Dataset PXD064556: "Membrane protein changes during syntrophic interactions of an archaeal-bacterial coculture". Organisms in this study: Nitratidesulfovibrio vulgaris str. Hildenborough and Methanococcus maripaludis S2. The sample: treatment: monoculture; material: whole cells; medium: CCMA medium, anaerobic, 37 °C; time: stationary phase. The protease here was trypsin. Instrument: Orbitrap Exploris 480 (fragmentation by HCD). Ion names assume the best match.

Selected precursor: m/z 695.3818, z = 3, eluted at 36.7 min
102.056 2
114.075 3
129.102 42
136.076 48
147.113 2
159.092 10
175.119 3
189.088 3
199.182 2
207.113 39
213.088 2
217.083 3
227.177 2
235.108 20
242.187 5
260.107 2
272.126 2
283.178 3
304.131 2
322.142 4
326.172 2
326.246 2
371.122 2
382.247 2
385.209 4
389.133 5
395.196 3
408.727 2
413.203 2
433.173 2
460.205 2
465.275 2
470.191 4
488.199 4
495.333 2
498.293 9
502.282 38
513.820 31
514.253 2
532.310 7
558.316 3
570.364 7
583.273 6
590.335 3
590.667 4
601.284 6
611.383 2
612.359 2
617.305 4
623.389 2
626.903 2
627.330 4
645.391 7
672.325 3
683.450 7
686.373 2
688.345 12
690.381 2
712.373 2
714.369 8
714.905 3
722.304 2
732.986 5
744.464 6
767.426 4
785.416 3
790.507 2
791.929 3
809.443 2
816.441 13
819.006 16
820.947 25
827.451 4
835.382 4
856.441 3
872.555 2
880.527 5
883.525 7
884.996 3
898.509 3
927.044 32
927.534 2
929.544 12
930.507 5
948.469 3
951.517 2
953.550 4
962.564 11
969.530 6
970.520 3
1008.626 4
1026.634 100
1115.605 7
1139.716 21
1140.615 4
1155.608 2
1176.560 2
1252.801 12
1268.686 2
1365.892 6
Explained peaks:
* 159.09 = imm. W
* 175.12 = y_1
* 385.21 = b_7++
* 408.73 = y_7++
* 502.28 = y_4
* 590.34 = y_15+++
* 590.67 = y_15+++ isotope
* 617.31 = y_5
* 688.35 = y_6
* 690.38 = b_12-NH3++
* 714.91 = y_12++
* 791.93 = b_14++
* 816.44 = y_7
* 820.95 = y_14++
* 856.44 = b_8
* 885.00 = y_15++
* 951.52 = b_9-H2O
* 969.53 = b_9
* 1115.61 = y_9
* 1155.61 = b_10
* 1268.69 = b_11
Interpretation: SDIKPDLSIWLKADPMVR
Match probability: 99%
Mods: none
Molecular formula: C94H154N24O27S
Monoisotopic mass: 2083.1136 Da
Explained intensity: 20%
Bond coverage: 12 of 17
From protein: Cytidylate kinase (cmk, Q6LZK1)
Position in protein: 90-107
Protein's organism: Methanococcus maripaludis
Observed mass: 2083.124 Da
Stretches of unproven order: S1-I3, P5-D6, P15-V17